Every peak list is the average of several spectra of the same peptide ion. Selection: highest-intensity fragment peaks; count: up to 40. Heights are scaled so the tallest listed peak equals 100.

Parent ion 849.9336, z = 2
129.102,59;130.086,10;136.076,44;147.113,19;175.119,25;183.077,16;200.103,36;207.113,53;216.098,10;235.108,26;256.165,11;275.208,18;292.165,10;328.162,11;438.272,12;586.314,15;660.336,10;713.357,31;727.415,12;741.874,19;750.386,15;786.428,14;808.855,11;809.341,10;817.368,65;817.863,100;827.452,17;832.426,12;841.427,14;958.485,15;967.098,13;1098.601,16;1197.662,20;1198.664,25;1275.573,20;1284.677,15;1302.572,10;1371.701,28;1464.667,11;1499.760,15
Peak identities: y1 +K 147.113 | y2 +K 275.208 | y3 +Y 438.272 | y6 +FAA 727.415 | y9 +NEK 1098.601 | y10 +W 1284.677 | y11 +S 1371.701 | y12 +Q 1499.760 | y12++ 750.386 | b2 +AQ 200.103 | b3 +Q 328.162 | y1-H2O 129.102 | y1-NH3 130.086 | y12-NH3++ 741.874 | b2-NH3 183.077 | prec-NH3++ 841.427 | immonium Y 136.076
ID: AQQSWNEKFAAYKK
Est. probability: 99%
Not ruled out: none found
Share of listed intensity explained: 40% | Backbone bonds with an ion: 8 of 13 | Source protein: Transketolase 2 (tktB, P33570) | Residues: 302-315 | Order not fixed by the main ion series: A1-Q2, N6-K8, F9-A11

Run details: Sample source (organism): Escherichia coli. The technique used to fragment the peptides was HCD.